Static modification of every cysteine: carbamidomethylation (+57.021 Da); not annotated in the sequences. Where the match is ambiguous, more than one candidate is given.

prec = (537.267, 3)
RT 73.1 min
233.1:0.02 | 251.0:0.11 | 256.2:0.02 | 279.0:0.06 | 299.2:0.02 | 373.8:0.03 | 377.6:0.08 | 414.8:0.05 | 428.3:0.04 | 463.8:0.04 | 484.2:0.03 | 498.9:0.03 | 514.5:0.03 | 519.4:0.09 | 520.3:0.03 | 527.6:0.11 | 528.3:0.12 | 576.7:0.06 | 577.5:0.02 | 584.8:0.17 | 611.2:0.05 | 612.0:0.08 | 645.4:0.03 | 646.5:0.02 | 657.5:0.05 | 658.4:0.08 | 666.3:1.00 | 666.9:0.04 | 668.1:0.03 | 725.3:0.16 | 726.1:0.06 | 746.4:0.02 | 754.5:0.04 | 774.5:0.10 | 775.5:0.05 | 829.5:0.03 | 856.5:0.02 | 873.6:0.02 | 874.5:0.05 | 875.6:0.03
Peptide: DYYDK[+8.0142]YPGQFVAK[+8.0142]
ID confidence: 65%
Precursor neutral mass: 1608.779 Da
Matched peaks: 754.5: y7, 377.6: y7²⁺, 527.6: y9²⁺, 584.8: y10²⁺, 666.3: y11²⁺, 279.0: b2, 856.5: b6, 251.0: a2

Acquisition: Organism(s): Staphylococcus aureus subsp. aureus str. Newman. The proteins were cleaved with trypsin. The peptide ions were fragmented by CID. Fragments were measured at unit resolution, so match them within 0.5 m/z.